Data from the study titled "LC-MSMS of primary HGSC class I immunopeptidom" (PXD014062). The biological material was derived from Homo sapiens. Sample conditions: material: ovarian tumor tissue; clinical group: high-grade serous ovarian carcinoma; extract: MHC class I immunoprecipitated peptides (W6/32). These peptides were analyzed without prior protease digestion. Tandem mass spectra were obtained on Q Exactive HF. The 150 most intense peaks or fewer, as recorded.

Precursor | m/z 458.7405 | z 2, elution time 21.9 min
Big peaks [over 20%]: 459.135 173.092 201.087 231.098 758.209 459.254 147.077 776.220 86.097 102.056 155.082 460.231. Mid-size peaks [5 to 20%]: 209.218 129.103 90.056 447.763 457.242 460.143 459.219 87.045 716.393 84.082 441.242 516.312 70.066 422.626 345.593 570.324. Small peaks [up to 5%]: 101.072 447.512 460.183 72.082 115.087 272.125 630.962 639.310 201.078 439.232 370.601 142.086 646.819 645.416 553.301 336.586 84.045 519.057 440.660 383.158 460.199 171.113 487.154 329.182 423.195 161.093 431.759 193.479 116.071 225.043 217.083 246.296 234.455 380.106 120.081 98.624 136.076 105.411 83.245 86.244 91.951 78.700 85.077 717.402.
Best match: AEAEKQLGA
Probability correct: 95%
Other contenders: n/a
PTMs: none | Precursor mass error: +0.3 ppm | Cleavages seen: 5 of 8 | Protein match: Endophilin-B2 (SH3GLB2, Q9NR46) | Species: Homo sapiens
What each peak is:
173.092  a2
201.087  b2
147.077  y2
86.097  immonium L/I
102.056  immonium E
90.056  y1
457.242  int. AEKQ
716.393  y7
84.082  immonium K-NH3
516.312  y5
101.072  immonium Q
272.125  b3
639.310  b6-H2O
84.045  immonium E-H2O
383.158  b4-H2O
329.182  int. AEK
717.402  y7 M+1